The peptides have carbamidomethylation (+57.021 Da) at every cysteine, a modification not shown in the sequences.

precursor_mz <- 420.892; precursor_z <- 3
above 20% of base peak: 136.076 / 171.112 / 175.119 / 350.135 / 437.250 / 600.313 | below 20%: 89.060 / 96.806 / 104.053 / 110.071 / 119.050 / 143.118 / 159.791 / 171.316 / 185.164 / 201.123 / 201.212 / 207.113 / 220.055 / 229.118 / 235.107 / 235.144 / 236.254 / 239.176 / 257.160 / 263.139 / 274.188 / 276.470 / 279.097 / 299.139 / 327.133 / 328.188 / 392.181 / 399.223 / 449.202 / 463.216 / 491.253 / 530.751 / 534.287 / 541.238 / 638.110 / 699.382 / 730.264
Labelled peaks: y1 = 175.119 | y2 = 274.188 | y3 = 437.250 | y4 = 600.313 | y5 = 699.382 | b2 = 171.112 | b4 = 449.202 | y2-NH3 = 257.160 | a2 = 143.118 | internal-DL-CO = 201.123 | internal-AY-CO = 207.113 | internal-DL = 229.118 | internal-AY = 235.107 | internal-VY-CO = 235.144 | internal-VY = 263.139 | internal-YD = 279.097 | internal-YY-CO = 299.139 | internal-YY = 327.133 | internal-DLV = 328.188 | internal-AYD = 350.135 | internal-YDL = 392.181 | internal-AYDL = 463.216 | internal-YDLV = 491.253 | immonium Y = 136.076
First choice: VAYDLVYYVR
Confidence: firm, 99%
Modified residues: none | Chemical formula: C61H89N13O16 | Calculated monoisotopic mass: 1259.6550 Da | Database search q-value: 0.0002 | Protein match: IgGFc-binding protein (FCGBP, Q9Y6R7) | Species: Homo sapiens | Measured neutral mass: 1259.654 Da

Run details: The sample was obtained from Homo sapiens. Experimental condition: material: cerebrospinal fluid. The peptides result from digestion with trypsin. Spectra from Q Exactive. Where isotope peaks gave a fragment's charge, it was converted to its singly charged m/z.